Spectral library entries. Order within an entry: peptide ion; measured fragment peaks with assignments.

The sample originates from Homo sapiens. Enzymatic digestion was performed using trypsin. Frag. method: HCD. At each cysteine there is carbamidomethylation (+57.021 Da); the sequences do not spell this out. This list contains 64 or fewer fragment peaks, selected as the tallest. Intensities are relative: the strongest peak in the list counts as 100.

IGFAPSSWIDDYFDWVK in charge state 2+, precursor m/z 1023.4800
(120.08 100) = immonium F
(122.41 6)
(129.10 48) = y1-H2O
(130.09 16) = y1-NH3
(136.08 21) = immonium Y
(141.07 7)
(147.11 39) = y1
(152.72 8)
(157.10 11)
(159.09 10) = immonium W
(169.13 11)
(171.11 18) = b2
(173.05 11)
(175.12 46)
(197.13 25)
(199.18 8)
(201.09 9)
(201.12 19) = internal ID-CO
(227.17 13)
(228.13 26)
(229.12 12) = internal ID
(233.16 10)
(244.16 10)
(254.15 24)
(257.97 9)
(261.15 12)
(272.12 12) = internal PSS
(274.46 9)
(285.90 9)
(303.17 10)
(318.18 23) = b3
(325.19 11)
(341.22 14)
(357.17 14)
(427.23 23)
(432.26 12) = y3
(498.26 12)
(603.32 12)
(679.25 12)
(791.91 14)
(829.38 47) = y13^2
(857.42 42) = y6
(1009.45 14)
(1087.46 48) = y8
(1132.65 20)
(1200.56 19) = y9
(1220.14 15)
(1473.69 16) = y11
(1657.74 67) = y13
Chance of being right: 99%